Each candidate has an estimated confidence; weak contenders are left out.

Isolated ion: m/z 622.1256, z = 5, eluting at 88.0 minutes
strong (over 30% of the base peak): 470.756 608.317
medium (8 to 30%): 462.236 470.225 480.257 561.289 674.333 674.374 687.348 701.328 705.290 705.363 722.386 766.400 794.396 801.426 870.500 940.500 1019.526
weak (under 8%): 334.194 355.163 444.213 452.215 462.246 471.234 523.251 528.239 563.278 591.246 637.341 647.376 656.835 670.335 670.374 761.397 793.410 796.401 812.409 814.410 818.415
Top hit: IPEQSVLLLHAC(+71.04)AHNPTGVDPRPEQWK, 60% / another sequence or form, 40%
Measured neutral mass: 3105.592 Da
Identified fragments: 687.348 [y5], 940.500 [y7], 470.756 [y7(2+)], 656.835 [y11(2+)], 705.363 [y12(2+)], 818.415 [y21(3+)], 462.236 [y7-NH3(2+)], 355.163 [int PEQ], 470.225 [int PTGVD], 480.257 [int PRPE], 608.317 [int PRPEQ], 794.396 [int PRPEQW]

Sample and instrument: Species: Homo sapiens. Experimental condition: material: cerebral cortex; clinical group: chronic traumatic encephalopathy; extract: sarkosyl-insoluble fraction. Digestion of the proteins employed trypsin. MS instrument: timsTOF Pro.